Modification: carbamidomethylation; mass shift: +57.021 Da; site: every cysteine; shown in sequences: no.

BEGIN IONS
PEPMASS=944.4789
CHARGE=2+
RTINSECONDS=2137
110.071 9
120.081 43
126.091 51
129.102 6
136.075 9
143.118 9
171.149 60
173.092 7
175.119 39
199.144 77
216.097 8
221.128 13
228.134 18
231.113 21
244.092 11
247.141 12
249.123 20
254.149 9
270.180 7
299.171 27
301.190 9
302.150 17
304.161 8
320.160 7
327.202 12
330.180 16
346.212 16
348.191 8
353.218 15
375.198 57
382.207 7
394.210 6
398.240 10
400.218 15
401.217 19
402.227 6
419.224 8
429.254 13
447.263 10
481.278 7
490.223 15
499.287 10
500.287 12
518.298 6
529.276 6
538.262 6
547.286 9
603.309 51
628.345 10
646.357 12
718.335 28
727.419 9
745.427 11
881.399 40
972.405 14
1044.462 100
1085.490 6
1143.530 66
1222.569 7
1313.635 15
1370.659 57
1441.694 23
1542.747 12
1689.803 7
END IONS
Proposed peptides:
- VVFTAGK(+42.01)VYYDLDAER (prob. 99%)
PTMs: acetylation on K7 | Formula: C87H130N20O27 | Calculated monoisotopic mass: 1886.9414 Da
Peak assignments: 120.08 = imm. F; 126.09 = imm. K(ac)-NH3; 136.08 = imm. Y; 143.12 = imm. K(ac); 171.15 = a2; 173.09 = internal-TA; 175.12 = y1; 199.14 = b2; 221.13 = internal-FT-CO; 228.13 = internal-GK(+42.01); 231.11 = internal-FT-H2O; 249.12 = internal-FT; 270.18 = internal-K(+42.01)V; 299.17 = internal-AGK(+42.01); 302.15 = internal-FTA-H2O; 304.16 = y2; 320.16 = internal-FTA; 327.20 = internal-GK(+42.01)V; 330.18 = internal-VFT-H2O; 346.21 = b3; 348.19 = internal-VFT; 375.20 = y3; 398.24 = internal-AGK(+42.01)V; 400.22 = internal-TAGK(+42.01); 429.25 = b4-H2O; 447.26 = b4; 490.22 = y4; 500.29 = b5-H2O; 518.30 = b5; 603.31 = y5; 718.34 = y6; 727.42 = b7-H2O; 745.43 = b7; 881.40 = y7; 1044.46 = y8; 1143.53 = y9; 1313.64 = y10; 1370.66 = y11; 1441.69 = y12; 1542.75 = y13; 1689.80 = y14

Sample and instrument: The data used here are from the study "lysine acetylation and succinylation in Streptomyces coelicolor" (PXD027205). The sample was prepared from Streptomyces coelicolor. The sample: strain: M145; material: mycelium cells; medium: TSB with 50 mM glucose; time: log phase, 2 days. Enzyme: trypsin. Precursors were fragmented using HCD; instrument: Q Exactive HF-X.